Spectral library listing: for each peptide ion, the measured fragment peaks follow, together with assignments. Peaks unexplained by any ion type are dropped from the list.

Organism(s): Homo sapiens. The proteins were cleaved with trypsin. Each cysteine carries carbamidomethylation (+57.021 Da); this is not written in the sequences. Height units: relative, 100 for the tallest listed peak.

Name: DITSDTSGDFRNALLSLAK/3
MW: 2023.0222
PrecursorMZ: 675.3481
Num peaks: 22
147.113 10 y1
161.092 4 int(TS-28)
171.077 2 int(TS-18)
189.087 3 int(TS)
200.140 2 y2-18
201.123 100 a2
218.150 10 y2
229.118 18 b2
286.103 3 int(TSD-18)
304.113 3 int(TSD)
312.157 2 b3-18
330.166 4 b3
331.233 3 y3
418.266 6 y4
531.352 2 y5
804.427 8 y15^2+
1132.683 54 y10
1304.723 6 y12
1391.765 9 y13
1492.812 26 y14
1694.872 35 y16
1795.919 47 y17
Confidence: 0.99

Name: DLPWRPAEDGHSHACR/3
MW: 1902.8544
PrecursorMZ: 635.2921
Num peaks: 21
175.119 5 y1
195.088 2 int(GH)
201.123 28 a2
229.119 2 b2
384.173 2 y6^2+
406.186 2 y3
470.196 3 y8^2+
543.247 9 y4
630.278 16 y5
737.372 3 int(PWRPAE)
789.857 5 y13^2+
824.357 13 y7
829.378 3 y14-18^2+
939.394 2 y8
965.490 4 b8
1080.516 5 b9
1137.518 3 b10
1236.524 4 y11
1658.733 14 y14-17
1675.750 100 y14
1788.837 8 y15
Confidence: 0.99

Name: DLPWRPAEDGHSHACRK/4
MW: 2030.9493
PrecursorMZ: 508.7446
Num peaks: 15
147.113 6 y1
173.092 6 int(AE-28)
201.088 3 int(AE)
201.124 53 a2
229.119 5 b2
446.221 3 y3-17
534.286 8 y4
671.337 11 y5
758.378 15 y6
952.450 10 y8
1364.616 7 y12
1688.783 4 y14-18
1706.790 33 y14
1785.838 20 y15-18
1803.847 100 y15
Confidence: 0.99